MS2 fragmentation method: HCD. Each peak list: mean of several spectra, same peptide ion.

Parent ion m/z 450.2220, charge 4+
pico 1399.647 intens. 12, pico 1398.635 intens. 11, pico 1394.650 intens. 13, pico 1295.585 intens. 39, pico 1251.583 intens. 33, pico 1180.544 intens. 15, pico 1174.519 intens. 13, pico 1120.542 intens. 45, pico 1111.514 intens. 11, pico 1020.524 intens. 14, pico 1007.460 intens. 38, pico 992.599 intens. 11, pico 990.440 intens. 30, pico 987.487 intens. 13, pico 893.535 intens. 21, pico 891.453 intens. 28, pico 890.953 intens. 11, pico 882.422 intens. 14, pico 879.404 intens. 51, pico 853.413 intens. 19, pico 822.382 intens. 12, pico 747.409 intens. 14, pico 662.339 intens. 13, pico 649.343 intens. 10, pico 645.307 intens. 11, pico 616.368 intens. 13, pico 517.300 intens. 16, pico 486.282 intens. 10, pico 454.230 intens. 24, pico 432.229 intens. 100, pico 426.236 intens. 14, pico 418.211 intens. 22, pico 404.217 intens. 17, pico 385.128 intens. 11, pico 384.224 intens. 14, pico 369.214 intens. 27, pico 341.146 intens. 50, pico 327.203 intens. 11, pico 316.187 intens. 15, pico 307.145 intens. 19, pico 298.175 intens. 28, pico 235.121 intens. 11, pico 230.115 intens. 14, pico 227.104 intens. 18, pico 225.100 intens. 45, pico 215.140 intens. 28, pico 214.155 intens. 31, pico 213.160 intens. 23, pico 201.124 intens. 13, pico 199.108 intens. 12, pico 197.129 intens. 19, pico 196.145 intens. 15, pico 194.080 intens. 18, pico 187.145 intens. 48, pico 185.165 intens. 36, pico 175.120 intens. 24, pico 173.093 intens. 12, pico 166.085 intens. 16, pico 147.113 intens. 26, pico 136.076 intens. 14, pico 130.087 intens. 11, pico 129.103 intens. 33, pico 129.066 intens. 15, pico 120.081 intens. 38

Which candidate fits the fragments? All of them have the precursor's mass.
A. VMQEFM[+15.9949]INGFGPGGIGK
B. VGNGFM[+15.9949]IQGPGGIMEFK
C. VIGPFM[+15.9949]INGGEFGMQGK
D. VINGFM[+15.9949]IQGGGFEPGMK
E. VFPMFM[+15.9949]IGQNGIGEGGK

Final answer: D, VINGFM[+15.9949]IQGGGFEPGMK.

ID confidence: 0.99
What each peak is:
432.229,y4
879.404,y9
1120.542,y11
120.081,immonium F
1007.460,y10
185.165,a2
129.103,y1-18
990.440,y10-17
147.113,y1
213.160,b2
384.224,b4
822.382,y8
130.087,y1-17
327.203,b3